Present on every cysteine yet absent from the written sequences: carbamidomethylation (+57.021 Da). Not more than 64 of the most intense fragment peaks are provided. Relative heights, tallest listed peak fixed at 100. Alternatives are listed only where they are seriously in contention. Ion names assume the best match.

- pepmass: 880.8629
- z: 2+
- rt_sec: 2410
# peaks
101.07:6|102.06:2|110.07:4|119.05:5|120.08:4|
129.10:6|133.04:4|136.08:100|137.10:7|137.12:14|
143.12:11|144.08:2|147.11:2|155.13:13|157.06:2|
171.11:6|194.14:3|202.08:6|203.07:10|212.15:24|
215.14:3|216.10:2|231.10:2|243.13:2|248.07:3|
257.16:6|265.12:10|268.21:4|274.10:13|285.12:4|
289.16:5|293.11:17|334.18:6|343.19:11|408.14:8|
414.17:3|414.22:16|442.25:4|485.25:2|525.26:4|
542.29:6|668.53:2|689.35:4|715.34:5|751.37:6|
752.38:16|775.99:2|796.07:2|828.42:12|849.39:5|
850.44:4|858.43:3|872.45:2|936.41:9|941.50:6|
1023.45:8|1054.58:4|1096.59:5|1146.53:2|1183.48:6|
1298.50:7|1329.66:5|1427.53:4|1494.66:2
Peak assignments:
155.13 y1
212.15 y2
343.19 y3
414.22 y4
542.29 y5
689.35 y6
849.39 y7
936.41 y8
1023.45 y9
1183.48 y10
1298.50 y11
1427.53 y12
171.11 b2
334.18 b3
137.12 y1-H2O
194.14 y2-H2O
525.26 y5-NH3
143.12 a2
248.07 internal CS
265.12 internal YE-CO
293.11 internal YE
408.14 internal YED
101.07 immonium Q
102.06 immonium E
120.08 immonium F
133.04 immonium C(cam)
136.08 immonium Y
Best candidate: GLYEDCSSCFQAMGK[+8.0142] (secure)
Modified residues: a heavy SILAC label on K15; Elemental formula: C66[13C]6H109N17[15N]2O26S3; Precursor mass error: +1.0 ppm; Protein match: Cytokine-like nuclear factor N-PAC (GLYR1, Q49A26); Stretches of unproven order: G1-L2

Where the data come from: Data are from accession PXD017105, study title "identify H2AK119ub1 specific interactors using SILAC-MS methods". Sample species: Homo sapiens. Sample conditions: strain: HEK293T; material: nuclear extract pull-down; extract: mononucleosome pull-down, in-gel digest; bait: H2AK119ub1 mononucleosome and unmodified H2A mononucleosome mixed. Digestion of the proteins employed trypsin. MS/MS on Q Exactive, fragmentation by HCD.